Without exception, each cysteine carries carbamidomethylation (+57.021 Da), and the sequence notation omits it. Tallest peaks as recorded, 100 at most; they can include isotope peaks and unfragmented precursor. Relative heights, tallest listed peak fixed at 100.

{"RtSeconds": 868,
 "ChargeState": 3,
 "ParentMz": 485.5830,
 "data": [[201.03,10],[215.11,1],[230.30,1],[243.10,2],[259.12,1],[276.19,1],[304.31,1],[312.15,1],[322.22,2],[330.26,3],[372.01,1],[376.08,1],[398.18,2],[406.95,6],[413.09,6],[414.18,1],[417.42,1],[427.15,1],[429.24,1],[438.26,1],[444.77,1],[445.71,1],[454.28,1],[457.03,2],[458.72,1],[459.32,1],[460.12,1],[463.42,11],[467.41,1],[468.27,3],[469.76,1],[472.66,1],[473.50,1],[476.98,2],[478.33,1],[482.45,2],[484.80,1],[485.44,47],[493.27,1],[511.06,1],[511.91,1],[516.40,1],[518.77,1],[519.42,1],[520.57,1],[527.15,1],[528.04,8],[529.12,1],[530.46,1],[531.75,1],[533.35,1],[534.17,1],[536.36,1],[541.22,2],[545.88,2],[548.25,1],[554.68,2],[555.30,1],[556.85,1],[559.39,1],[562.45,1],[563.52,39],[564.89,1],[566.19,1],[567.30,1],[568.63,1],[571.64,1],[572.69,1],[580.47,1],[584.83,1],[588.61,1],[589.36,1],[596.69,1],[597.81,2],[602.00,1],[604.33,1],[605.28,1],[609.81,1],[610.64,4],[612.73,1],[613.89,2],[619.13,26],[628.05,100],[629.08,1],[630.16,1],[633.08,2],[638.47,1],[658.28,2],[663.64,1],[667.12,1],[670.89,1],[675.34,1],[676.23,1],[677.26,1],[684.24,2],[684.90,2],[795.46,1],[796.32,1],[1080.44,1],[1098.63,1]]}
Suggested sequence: SLEAELHSEQRR (confident)
Chemical formula: C59H99N21O22 | Mass error: -0.1 ppm | Bonds covered: 5 of 11 | Order not shown by the fragments: S1-L2, H7-R12
Peak labels: b2 = 201.03, b6^2+ = 322.22, b3 = 330.26, y6^2+ = 406.95, y7^2+ = 463.42, y8^2+ = 528.04, y9^2+ = 563.52, y10-H2O^2+ = 619.13, y10^2+ = 628.05

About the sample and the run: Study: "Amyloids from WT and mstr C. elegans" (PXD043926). The sample material stems from Caenorhabditis elegans. Experimental condition: strain: N2; genotype: wild type; material: whole worms; time: young adult; extract: amyloid enrichment (water-recovered, NaCl-precipitated insoluble fraction). For digestion, trypsin was used. Spectra were recorded on Orbitrap Fusion Lumos using HCD fragmentation. Low-resolution MS/MS; allow 0.5 m/z on fragment masses.